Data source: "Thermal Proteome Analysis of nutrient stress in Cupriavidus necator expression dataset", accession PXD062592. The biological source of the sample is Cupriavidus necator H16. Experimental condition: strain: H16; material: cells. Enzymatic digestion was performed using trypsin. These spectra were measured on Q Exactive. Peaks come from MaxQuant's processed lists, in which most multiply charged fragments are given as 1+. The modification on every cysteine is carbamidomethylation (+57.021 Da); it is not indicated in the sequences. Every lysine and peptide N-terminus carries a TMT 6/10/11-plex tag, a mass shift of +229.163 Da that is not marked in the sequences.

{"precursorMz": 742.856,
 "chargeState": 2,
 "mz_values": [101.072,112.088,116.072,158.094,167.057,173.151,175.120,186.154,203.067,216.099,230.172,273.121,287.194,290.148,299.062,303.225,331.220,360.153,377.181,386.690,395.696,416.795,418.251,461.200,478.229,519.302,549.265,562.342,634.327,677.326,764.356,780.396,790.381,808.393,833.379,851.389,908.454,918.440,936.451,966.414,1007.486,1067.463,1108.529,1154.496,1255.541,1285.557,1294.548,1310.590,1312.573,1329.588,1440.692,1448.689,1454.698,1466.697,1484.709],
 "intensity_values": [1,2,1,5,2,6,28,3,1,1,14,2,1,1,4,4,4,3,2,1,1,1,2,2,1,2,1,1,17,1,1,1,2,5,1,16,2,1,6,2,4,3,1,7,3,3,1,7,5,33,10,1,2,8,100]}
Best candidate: TSTDSSQATSDR - 99%
Chemical formula: C54[13C]4H98N17[15N]O27; Explained intensity: 73%; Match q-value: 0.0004; Source protein: Shikimate dehydrogenase (NADP(+)) (aroE, Q0K6Y5); Location: 2-13; Taxon: Cupriavidus necator
Ions assigned:
y(1)	175.120
y(2)	290.148
y(3)	377.181
y(4)	478.229
y(5)	549.265
y(6)	677.326
y(7)	764.356
y(8)	851.389
y(9)	966.414
y(10)	1067.463
y(11)	1154.496
b(1)	331.220
b(2)	418.251
b(3)	519.302
b(4)	634.327
b(6)	808.393
b(7)	936.451
b(8)	1007.486
b(9)	1108.529
b(11)	1310.590
y(1)-NH3	158.094
y(2)-NH3	273.121
y(3)-NH3	360.153
y(4)-NH3	461.200
y(8)-H2O	833.379
b(6)-H2O	790.381
b(7)-H2O	918.440
a(1)	303.225
a(6)	780.396
a(7)	908.454
p	1484.709
Imm-Q	101.072
Imm-R-NH3	112.088
cleaved tag	230.172